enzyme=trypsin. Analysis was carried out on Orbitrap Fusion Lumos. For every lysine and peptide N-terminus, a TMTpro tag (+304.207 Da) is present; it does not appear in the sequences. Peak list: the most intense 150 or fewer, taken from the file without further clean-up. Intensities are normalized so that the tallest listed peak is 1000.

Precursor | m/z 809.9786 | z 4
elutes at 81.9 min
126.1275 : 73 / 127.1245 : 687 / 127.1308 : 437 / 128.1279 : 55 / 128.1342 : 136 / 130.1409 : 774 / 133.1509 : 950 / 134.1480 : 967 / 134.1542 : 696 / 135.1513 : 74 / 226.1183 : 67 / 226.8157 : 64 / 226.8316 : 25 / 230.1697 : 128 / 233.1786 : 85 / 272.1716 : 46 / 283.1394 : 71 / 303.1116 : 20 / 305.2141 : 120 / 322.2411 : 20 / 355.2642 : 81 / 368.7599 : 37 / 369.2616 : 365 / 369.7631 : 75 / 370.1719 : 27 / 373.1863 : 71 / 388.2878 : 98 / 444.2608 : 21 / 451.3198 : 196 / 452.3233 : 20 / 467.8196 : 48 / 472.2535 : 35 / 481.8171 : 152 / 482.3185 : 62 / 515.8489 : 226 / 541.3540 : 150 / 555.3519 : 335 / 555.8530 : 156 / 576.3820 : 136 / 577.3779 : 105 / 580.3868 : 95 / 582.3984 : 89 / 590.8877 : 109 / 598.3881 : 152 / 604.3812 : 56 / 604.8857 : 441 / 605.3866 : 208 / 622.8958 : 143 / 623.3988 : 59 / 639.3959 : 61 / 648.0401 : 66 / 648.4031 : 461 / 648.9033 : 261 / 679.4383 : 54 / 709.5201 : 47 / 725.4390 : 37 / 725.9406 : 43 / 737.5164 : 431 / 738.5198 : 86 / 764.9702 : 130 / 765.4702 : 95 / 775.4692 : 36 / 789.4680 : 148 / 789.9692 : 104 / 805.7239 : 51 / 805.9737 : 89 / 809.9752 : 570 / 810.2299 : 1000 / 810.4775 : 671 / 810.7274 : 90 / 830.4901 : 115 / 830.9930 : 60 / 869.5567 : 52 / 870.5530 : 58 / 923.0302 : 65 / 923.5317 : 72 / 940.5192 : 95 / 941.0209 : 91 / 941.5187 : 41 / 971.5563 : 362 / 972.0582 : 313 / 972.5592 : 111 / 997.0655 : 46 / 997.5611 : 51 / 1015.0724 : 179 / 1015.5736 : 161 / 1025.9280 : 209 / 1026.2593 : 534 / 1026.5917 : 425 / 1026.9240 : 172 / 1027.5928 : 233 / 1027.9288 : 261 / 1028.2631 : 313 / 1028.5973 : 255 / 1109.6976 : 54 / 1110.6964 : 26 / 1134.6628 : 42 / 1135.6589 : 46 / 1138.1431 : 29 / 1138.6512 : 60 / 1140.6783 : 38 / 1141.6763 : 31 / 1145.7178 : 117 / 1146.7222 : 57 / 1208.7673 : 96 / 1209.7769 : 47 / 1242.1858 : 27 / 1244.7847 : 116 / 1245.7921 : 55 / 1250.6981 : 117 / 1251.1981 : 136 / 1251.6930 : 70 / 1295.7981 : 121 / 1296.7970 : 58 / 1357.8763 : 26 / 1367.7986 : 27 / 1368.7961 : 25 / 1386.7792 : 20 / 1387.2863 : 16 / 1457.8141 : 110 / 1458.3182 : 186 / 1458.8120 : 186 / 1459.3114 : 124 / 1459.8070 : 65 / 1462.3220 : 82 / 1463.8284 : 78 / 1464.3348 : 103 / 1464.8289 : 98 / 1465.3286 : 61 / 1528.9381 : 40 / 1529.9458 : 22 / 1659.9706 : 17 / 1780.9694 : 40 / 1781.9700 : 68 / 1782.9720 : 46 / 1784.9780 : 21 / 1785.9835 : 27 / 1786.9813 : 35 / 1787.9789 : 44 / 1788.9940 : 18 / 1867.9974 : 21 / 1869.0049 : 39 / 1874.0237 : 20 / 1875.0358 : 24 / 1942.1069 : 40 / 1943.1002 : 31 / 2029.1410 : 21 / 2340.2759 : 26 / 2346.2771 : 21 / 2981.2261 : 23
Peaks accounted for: 451.3198 [y1 +K], 598.3881 [y2 +F], 515.8489 [y3++ +K], 1145.7178 [y4 +D], 1244.7847 [y5 +V], 622.8958 [y5++], 1357.8763 [y6 +I], 679.4383 [y6++], 1528.9381 [y8 +GN], 764.9702 [y8++], 1659.9706 [y9 +M], 830.4901 [y9++], 923.0302 [y11++ +GQ], 1942.1069 [y12 +P], 971.5563 [y12++], 648.0401 [y12+++], 2029.1410 [y13 +S], 1015.0724 [y13++], 1138.1431 [y15++ +FV], 1250.6981 [y17++ +PQ], 737.5164 [b1 +K], 369.2616 [b1++], 481.8171 [b3++ +PQ], 1109.6976 [b4 +F], 555.3519 [b4++], 1208.7673 [b5 +V], 604.8857 [b5++], 1295.7981 [b6 +S], 648.4031 [b6++], 725.4390 [b8++ +PG], 789.4680 [b9++ +Q], 940.5192 [b12++ +MGN], 997.0655 [b13++ +I], 1242.1858 [y17-NH3++], 639.3959 [b6-H2O++], 709.5201 [a1], 805.7239 [parent-NH3++++], 809.9752 [parent++++], 226.1183 [int. PQ], 283.1394 [int. PGQ], 303.1116 [int. MGN], 370.1719 [int. SPGQ], 373.1863 [int. PQF], 472.2535 [int. PQFV], 305.2141 [intact tag], 126.1275 [reporter], 127.1245 [reporter], 127.1308 [reporter], 128.1279 [reporter], 128.1342 [reporter], 130.1409 [reporter], 133.1509 [reporter], 134.1480 [reporter], 134.1542 [reporter], 135.1513 [reporter], 369.7631 [b1++ isotope], 452.3233 [y1 isotope], 482.3185 [b3++ isotope], 555.8530 [b4++ isotope], 605.3866 [b5++ isotope], 623.3988 [y5++ isotope], 648.9033 [b6++ isotope], 725.9406 [b8++ isotope], 738.5198 [b1 isotope], 765.4702 [y8++ isotope], 789.9692 [b9++ isotope], 805.9737 [parent-NH3++++ isotope], 810.2299 [parent++++ isotope], 810.4775 [parent++++ 2nd isotope], 810.7274 [parent++++ 3rd isotope], 830.9930 [y9++ isotope], 923.5317 [y11++ isotope], 941.0209 [b12++ isotope], 941.5187 [b12++ 2nd isotope], 972.0582 [y12++ isotope], 972.5592 [y12++ 2nd isotope], 997.5611 [b13++ isotope], 1015.5736 [y13++ isotope], 1110.6964 [b4 isotope], 1138.6512 [y15++ isotope], 1146.7222 [y4 isotope], 1209.7769 [b5 isotope], 1245.7921 [y5 isotope], 1251.1981 [y17++ isotope], 1251.6930 [y17++ 2nd isotope], 1296.7970 [b6 isotope], 1529.9458 [y8 isotope], 1943.1002 [y12 isotope]
Best hit: KPQFVSPGQMGNIVDKFK
Confidence in the match: 0.99
PTMs: only the fixed ones | Formula: C124[13C]28H246N28[15N]8O37S | Monoisotopic mass: 3235.8898 Da | Precursor mass error: -1.4 ppm | Matched intensity: 73% | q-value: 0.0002 | Observed mass: 3235.885 Da | Residues the ladder does not order: P2-Q3, G11-N12